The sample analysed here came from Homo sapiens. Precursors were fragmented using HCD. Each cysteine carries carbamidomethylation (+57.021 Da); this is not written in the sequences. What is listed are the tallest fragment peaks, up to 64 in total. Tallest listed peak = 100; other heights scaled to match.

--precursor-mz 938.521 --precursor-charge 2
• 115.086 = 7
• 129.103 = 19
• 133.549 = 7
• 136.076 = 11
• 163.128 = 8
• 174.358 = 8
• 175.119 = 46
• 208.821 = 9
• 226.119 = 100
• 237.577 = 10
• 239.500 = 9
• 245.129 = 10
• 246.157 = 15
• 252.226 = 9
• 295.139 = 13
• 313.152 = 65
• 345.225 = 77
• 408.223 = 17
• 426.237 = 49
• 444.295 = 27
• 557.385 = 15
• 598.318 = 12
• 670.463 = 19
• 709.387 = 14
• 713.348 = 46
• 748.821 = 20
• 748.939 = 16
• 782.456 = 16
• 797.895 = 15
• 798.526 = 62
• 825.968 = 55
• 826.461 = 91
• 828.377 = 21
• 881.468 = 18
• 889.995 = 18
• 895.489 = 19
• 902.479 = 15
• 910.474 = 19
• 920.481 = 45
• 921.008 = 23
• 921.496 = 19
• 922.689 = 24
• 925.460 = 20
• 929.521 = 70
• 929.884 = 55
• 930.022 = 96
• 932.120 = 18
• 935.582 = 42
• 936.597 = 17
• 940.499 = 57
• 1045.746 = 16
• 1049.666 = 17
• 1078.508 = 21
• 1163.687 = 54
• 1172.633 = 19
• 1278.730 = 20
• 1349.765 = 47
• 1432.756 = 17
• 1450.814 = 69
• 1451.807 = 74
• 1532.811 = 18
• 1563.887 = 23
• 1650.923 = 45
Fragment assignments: 226.119 is b2; 930.022 is prec-NH3++; 345.225 is y3; 1451.807 is y13 iso1; 929.521 is prec-H2O++; 1450.814 is y13; 313.152 is b3; 798.526 is y7; 825.968 is y15++; 1163.687 is y10; 426.237 is b4; 1349.765 is y12; 713.348 is b7; 175.119 is y1; 1650.923 is y15; 935.582 is y8; 444.295 is y4; 1563.887 is y14; 1078.508 is b10; 828.377 is b8; 1278.730 is y11; 670.463 is y6; 889.995 is y16++; 881.468 is y16-NH3++; 1432.756 is b13; 408.223 is b4-H2O; 782.456 is y14++; 557.385 is y5; 246.157 is y2; 295.139 is b3-H2O; 598.318 is b6
ID: PQSITADDLHQLLVVAR
ID confidence: 99%
Modifications: none
Chemical formula: C82H138N24O26
Intensity explained: 66%
Cleavages seen: 16 of 16
Protein: Mini-chromosome maintenance complex-binding protein (MCMBP, Q9BTE3)
Protein positions: 585-601
Protein's organism: Homo sapiens